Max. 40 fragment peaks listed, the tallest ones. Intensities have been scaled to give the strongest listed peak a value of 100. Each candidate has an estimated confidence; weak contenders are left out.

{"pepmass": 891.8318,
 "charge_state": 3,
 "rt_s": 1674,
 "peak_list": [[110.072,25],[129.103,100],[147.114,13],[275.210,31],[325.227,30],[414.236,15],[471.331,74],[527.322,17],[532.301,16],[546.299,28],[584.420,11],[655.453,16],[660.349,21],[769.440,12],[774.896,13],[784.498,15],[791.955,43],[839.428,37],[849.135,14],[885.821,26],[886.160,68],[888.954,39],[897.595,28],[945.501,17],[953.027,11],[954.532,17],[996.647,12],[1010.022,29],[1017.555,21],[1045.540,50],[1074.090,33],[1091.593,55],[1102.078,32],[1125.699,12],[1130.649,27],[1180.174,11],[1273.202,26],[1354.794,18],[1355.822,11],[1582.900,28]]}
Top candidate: KGEVLLEANHPMTQEVLEALPVKK [99%]
Modifications: none | Elemental formula: C119H201N31O36S | Theoretical neutral mass: 2672.4571 Da | Error: +6.1 ppm | Explained intensity: 98% | Backbone bonds with an ion: 18 of 23 | Source protein: DNA-directed RNA polymerase subunit beta (rpoB, A0A4P6HLU9) | Residues the ladder does not order: G2-E3, A8-N9, P11-M12, T13-Q14, P21-V22
Fragment matches:
| m/z | ion |
|---|---|
| 110.072 | Imm-H |
| 129.103 | y1-H2O |
| 147.114 | y1 |
| 275.210 | y2 |
| 325.227 | int(PVK) |
| 414.236 | b4 |
| 471.331 | y4 |
| 527.322 | b5 |
| 546.299 | b10++ |
| 584.420 | y5 |
| 655.453 | y6 |
| 660.349 | b12++ |
| 769.440 | b7 |
| 774.896 | b14++ |
| 784.498 | y7 |
| 791.955 | y14++ |
| 839.428 | b15++ |
| 849.135 | y23+++ |
| 885.821 | prec-H2O+++ |
| 886.160 | prec-NH3+++ |
| 888.954 | b16++ |
| 897.595 | y8 |
| 945.501 | b17++ |
| 953.027 | y17++ |
| 954.532 | b9 |
| 996.647 | y9 |
| 1010.022 | b18++ |
| 1017.555 | y18++ |
| 1045.540 | b19++ |
| 1074.090 | y19++ |
| 1091.593 | b10 |
| 1102.078 | b20++ |
| 1125.699 | y10 |
| 1130.649 | y20++ |
| 1180.174 | y21++ |
| 1273.202 | y23++ |
| 1354.794 | y12 |
| 1582.900 | y14 |

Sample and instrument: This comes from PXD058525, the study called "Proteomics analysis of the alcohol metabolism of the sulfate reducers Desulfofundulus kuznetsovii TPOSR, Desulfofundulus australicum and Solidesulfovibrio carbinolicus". Conditions of this sample: material: cells; genotype: wild type; treatment: electron donor: ethanol; dose: 20 mM; medium: sulfate basal medium with cobalt and vitamin B12; time: mid-exponential phase. enzyme=trypsin. Data were collected with HCD fragmentation on Orbitrap Exploris 480.